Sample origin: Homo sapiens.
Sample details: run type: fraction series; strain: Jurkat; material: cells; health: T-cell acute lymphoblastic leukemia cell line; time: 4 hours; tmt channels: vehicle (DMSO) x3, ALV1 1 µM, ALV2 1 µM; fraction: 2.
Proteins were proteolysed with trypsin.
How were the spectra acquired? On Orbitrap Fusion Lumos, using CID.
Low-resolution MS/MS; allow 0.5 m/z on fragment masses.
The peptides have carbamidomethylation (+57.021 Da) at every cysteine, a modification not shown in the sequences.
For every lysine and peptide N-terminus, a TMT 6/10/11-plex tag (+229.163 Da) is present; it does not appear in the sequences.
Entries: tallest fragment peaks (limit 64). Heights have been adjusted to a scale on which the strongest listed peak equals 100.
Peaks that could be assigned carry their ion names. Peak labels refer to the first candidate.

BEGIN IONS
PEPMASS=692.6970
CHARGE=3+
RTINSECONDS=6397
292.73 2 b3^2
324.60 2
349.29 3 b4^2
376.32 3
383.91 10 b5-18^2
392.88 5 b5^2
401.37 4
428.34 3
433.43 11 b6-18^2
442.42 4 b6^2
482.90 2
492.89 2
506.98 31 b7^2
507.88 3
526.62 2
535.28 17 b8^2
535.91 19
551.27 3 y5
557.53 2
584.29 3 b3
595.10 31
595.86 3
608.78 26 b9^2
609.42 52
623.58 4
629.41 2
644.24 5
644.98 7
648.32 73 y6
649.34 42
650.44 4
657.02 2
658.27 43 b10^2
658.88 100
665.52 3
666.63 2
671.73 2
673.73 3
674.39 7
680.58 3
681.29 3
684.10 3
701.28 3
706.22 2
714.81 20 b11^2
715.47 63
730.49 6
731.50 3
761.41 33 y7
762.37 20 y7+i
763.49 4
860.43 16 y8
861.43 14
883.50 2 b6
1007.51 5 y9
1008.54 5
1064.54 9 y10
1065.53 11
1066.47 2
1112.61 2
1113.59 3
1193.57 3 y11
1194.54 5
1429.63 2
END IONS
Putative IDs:
- CHGLSVEGFVLPSSTTR (99%)
Modifications: only the fixed ones
Formula: C87[13C]4H147N24[15N]O28S
Mass error: +0.9 ppm
Explained intensity: 43%
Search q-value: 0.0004
From protein: Phosphorylase b kinase regulatory subunit alpha, skeletal muscle isoform (PHKA1, P46020)
Species: Homo sapiens
Neutral mass: 2075.069 Da